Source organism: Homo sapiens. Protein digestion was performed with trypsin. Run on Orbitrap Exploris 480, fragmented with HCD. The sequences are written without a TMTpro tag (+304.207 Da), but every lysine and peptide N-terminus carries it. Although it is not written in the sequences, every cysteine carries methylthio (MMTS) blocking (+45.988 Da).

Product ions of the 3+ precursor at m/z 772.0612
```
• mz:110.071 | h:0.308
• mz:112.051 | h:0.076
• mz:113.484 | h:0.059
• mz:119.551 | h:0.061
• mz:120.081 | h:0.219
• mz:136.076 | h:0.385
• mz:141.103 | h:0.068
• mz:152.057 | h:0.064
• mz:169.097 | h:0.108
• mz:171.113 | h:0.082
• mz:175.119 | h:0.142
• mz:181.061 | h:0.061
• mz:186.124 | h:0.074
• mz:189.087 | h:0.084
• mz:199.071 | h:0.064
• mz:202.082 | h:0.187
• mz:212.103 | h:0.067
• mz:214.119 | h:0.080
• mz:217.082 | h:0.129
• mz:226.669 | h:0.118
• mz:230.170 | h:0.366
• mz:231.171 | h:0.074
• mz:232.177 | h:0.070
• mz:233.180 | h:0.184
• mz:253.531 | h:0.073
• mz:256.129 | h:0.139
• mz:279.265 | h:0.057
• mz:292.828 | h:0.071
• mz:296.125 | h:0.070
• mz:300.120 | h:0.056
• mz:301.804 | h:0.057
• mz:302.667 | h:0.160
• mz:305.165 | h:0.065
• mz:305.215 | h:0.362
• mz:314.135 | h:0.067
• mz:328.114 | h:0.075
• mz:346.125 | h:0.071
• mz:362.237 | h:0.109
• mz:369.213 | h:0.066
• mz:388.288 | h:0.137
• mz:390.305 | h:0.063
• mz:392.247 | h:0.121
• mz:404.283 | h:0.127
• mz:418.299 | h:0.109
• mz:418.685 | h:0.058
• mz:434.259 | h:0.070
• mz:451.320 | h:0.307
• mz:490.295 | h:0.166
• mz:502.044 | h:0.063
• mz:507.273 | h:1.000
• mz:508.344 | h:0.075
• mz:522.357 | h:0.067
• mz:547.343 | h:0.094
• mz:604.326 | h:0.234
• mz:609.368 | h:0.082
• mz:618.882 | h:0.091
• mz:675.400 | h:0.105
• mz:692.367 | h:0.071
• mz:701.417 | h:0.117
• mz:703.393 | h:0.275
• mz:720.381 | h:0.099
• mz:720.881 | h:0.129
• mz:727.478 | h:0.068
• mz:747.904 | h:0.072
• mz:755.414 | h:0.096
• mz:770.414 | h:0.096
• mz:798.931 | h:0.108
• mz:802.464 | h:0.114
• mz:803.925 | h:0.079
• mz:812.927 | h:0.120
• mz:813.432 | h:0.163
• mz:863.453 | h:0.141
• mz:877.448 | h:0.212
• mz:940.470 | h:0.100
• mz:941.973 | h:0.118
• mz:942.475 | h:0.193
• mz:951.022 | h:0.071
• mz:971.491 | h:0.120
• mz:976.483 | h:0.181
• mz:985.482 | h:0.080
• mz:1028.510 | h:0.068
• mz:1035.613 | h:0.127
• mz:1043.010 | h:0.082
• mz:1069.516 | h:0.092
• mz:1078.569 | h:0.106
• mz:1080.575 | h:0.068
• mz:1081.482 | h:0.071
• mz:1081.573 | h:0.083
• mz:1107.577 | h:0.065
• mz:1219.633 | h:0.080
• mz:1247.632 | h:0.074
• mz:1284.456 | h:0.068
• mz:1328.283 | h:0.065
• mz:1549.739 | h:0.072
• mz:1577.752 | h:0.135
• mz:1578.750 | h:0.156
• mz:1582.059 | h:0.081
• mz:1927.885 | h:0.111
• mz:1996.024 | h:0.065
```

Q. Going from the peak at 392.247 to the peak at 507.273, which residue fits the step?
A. That is a gap of 115.026, so it matches aspartate (D) (residue mass 115.027).

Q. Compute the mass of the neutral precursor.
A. 2313.162 Da = 3 × (m/z − 1.00728).

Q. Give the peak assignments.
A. imm. Y 136.076, y2 231.171, intact tag 305.215, internal SEE-H2O 328.114, internal SEE 346.125, b1 392.247, b2 507.273, b3 604.326, a4 675.400, b4 703.393, b5 802.464, b12-H2O^2 803.925, b12^2 812.927, b12^2 13C 813.432, b13^2 877.448, b14^2 941.973, b14^2 13C 942.475, b15-H2O^2 976.483, b15^2 985.482

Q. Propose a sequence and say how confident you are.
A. SDPVVSYRETVSEESNVL - firm

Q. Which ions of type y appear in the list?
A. y2.